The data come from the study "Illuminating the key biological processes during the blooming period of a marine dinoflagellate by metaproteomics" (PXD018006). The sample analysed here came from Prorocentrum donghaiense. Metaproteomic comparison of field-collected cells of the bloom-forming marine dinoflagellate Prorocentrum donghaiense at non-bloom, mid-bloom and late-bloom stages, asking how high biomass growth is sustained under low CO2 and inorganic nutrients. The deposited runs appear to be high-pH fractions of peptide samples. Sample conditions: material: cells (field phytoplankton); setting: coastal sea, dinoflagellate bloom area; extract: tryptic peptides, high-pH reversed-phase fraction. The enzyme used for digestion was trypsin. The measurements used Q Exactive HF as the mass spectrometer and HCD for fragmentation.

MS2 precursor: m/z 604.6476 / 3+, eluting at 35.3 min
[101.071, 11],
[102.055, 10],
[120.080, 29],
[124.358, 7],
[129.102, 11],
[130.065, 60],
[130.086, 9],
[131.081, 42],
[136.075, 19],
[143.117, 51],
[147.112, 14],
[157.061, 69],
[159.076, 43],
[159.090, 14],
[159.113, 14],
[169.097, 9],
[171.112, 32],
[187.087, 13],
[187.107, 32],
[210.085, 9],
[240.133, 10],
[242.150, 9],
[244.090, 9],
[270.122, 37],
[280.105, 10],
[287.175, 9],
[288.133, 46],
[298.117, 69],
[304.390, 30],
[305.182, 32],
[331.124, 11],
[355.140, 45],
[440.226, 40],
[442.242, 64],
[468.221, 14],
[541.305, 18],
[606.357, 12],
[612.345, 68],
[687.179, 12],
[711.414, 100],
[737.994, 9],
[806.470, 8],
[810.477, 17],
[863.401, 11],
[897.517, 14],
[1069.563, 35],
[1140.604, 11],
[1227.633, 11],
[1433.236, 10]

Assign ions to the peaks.
y7 = 711.414, b2-18 = 298.117, y6 = 612.345, y4 = 442.242, int. GL-28 = 143.117, a2 = 288.133, b3-18 = 355.140, int. SA = 159.076, int. SA-28 = 131.081, y11 = 1069.563, int. GL = 171.112, y3 = 305.182, int. VS = 187.107, y5 = 541.305, y8 = 810.477, immonium W = 159.090, y1 = 147.112, int. VS-28 = 159.113, y9 = 897.517, b4-18 = 468.221, int. SAGD = 331.124, y12 = 1140.604, y1-18 = 129.102, y13 = 1227.633, a1 = 102.055, y1-17 = 130.086, y3-18 = 287.175, int. AGD = 244.090, int. VS-18 = 169.097

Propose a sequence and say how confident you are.
EWGLVSAGDSVVAVHGTK
Probability: 99%

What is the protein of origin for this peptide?
Pyruvate kinase (PCOR1329_LOCUS84271, A0ABN9YET0, Prorocentrum cordatum), residues 498 to 515 (not unique: other genes encoding it, 1).